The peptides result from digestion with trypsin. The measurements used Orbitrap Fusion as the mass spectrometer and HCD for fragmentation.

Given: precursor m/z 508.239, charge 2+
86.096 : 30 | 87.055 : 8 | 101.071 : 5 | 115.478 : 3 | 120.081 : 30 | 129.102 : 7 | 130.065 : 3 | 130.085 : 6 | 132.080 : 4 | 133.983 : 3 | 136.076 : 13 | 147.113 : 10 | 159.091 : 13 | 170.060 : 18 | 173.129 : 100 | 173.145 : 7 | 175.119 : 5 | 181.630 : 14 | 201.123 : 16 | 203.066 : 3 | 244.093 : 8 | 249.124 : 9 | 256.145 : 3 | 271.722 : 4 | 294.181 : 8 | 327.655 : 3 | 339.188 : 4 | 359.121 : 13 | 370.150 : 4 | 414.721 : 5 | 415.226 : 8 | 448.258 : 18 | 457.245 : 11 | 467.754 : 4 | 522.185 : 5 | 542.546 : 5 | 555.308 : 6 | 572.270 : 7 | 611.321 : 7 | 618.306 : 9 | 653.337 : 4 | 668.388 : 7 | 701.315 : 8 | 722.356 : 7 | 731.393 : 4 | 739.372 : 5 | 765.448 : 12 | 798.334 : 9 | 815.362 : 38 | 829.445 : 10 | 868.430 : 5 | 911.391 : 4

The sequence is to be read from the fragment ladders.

At charge 2+, a precursor m/z of 508.239 gives a neutral mass of 1014.463 Da.

y ions: C-terminus first, starting mass water plus a proton (19.018):
y1 147.113: +128.095 = K
y2 294.181: +147.068 = F
y3 457.245: +163.064 = Y
y4 572.270: +115.025 = D
y5 701.315: +129.045 = E
y6 815.362: +114.047 = N
Step from the last y ion to MH+: 200.11 = a gap that may be L/I + S, or T + V (this step gives no order)

So far the sequence reads [200.11]NEDYFK, with masses in place of the unread parts.

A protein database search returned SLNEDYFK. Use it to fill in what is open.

SL weighs 200.116, for the gap of 200.11.
The peptide's calculated mass is 1014.466 Da.

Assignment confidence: 99%
Identified fragments: 86.10 imm. L/I | 87.06 imm. N | 120.08 imm. F | 129.10 y1-H2O | 130.09 y1-NH3 | 136.08 imm. Y | 147.11 y1 | 173.13 a2 | 201.12 b2 | 244.09 int. NE | 294.18 y2 | 359.12 int. NED | 457.25 y3 | 522.19 int. NEDY | 572.27 y4 | 701.32 y5 | 798.33 y6-NH3 | 815.36 y6